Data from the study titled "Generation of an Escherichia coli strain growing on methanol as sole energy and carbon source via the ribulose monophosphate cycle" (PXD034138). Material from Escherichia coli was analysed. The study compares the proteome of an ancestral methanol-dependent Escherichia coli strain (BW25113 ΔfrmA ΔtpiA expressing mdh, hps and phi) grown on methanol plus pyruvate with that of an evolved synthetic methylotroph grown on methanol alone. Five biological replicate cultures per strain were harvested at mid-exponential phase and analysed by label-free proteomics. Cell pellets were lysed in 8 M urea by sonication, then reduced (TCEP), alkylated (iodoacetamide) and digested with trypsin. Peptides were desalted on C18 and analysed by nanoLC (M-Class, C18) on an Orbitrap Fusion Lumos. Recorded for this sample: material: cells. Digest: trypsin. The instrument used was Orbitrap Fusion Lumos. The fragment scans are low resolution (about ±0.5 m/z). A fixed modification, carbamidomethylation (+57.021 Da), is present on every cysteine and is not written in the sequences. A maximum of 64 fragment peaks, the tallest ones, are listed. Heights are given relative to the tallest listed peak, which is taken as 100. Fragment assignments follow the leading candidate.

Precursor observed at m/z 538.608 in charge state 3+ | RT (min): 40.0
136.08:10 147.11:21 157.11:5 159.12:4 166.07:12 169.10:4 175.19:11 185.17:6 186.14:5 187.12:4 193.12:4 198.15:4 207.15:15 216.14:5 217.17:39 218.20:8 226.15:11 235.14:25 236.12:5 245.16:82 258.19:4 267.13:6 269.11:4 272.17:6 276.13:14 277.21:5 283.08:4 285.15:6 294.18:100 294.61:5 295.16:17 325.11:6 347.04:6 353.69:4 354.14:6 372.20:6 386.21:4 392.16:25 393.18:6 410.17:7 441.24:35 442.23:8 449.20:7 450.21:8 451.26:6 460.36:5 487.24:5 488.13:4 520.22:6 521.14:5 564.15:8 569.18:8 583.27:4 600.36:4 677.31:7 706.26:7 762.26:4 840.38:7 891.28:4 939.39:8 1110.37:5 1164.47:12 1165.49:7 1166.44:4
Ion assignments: y1 = 147.11, y4 = 449.20, y5 = 564.15, y6 = 677.31, y7 = 840.38, y8 = 939.39, y10 = 1164.47, b2 = 216.14, b3 2+ = 157.11, b4 = 450.21, y3-NH3 = 272.17, b2-H2O = 198.15, a3 = 285.15, immonium Y = 136.08
Proposed peptides:
1. SKPHPQVYLDCAAK (0.99)
Modified residues: only the fixed ones
Formula: C71H112N20O21S
Calculated mass: 1612.8032 Da
Explained intensity: 16%
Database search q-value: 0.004
Organism: Escherichia coli
Observed mass: 1612.802 Da
Termini: one end was not made by the enzyme